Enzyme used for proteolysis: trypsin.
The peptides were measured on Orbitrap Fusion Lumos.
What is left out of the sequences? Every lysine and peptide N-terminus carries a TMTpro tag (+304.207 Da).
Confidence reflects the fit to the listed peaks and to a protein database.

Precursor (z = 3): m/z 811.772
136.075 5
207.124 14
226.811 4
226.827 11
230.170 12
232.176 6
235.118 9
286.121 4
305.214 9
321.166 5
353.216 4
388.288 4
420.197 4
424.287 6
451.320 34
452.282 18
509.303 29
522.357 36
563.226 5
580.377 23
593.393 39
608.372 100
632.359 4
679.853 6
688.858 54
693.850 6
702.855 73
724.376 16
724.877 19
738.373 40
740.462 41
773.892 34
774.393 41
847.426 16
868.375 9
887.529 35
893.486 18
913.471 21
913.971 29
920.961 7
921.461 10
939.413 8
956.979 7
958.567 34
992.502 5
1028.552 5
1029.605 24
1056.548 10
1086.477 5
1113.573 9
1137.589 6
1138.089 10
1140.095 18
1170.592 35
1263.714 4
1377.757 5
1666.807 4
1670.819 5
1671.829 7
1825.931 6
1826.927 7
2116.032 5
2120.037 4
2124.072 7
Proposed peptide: FGVPMGYGGPHAAFFAAK
Match probability: 99%
Theoretical neutral mass: 2432.2960 Da
Share of listed intensity explained: 77%
Backbone bonds with an ion: 14 of 17
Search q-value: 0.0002
Observed mass: 2432.294 Da
Residues whose order the peaks leave open: P4-G6, P10-H11
Fragment annotation:
b3 608.372
b11²⁺ 702.855
b13²⁺ 13C 774.393
y4 740.462
b12²⁺ 738.373
y3 593.393
y2 522.357
b9 1170.592
y5 887.529
y6 958.567
y1 451.320
b13²⁺ 773.892
y15²⁺ 13C 913.971
b2 509.303
y7 1029.605
a3 580.377
y15²⁺ 913.471
b1 452.282
b6 893.486
b14²⁺ 847.426
internal PH-CO 207.124
b15²⁺ 13C 921.461
b7 1056.548
tag ion 305.214
b8 1113.573
internal PH 235.118
y15 13C 1826.927
b15²⁺ 920.961
b11-H2O²⁺ 693.850
a1 424.287
y15 1825.931
Imm-Y 136.075
internal PMGYGG 563.226
y11 1377.757
a7 1028.552
internal PMG 286.121
y9²⁺ 632.359
y9 1263.714